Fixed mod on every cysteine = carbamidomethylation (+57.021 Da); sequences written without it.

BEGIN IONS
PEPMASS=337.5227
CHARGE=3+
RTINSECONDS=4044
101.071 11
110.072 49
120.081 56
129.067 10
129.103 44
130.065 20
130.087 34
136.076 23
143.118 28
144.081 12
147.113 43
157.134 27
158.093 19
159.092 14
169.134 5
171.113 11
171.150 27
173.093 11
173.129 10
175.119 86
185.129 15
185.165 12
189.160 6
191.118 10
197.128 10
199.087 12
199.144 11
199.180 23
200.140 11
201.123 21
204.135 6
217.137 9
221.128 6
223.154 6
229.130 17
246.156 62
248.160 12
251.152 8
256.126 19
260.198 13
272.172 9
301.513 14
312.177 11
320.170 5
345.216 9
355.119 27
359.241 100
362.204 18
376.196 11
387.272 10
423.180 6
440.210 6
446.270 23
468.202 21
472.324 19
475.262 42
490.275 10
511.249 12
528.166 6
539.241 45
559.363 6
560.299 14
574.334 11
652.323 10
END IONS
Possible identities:
- HLCQLLAR: moderate, 65%
- GCHLAIIAR: very low, 15%
- something else: very low, 20%
Matched peaks, taking the likeliest candidate:
Q immonium 101.071
H immonium 110.072
y1-NH3 158.093
y1 175.119
a2 223.154
y2-NH3 229.130
y2 246.156
b2 251.152
y3 359.241
y4 472.324
a4 511.249
b4 539.241
b5 652.323

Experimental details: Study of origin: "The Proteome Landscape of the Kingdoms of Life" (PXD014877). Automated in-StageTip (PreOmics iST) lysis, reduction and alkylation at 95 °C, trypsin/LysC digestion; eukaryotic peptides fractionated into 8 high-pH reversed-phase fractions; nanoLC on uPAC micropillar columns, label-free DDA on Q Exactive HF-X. Sample details: organism: Gallus gallus; fraction: high-pH fraction 7. Digested with trypsin. The peptide ions were fragmented by HCD.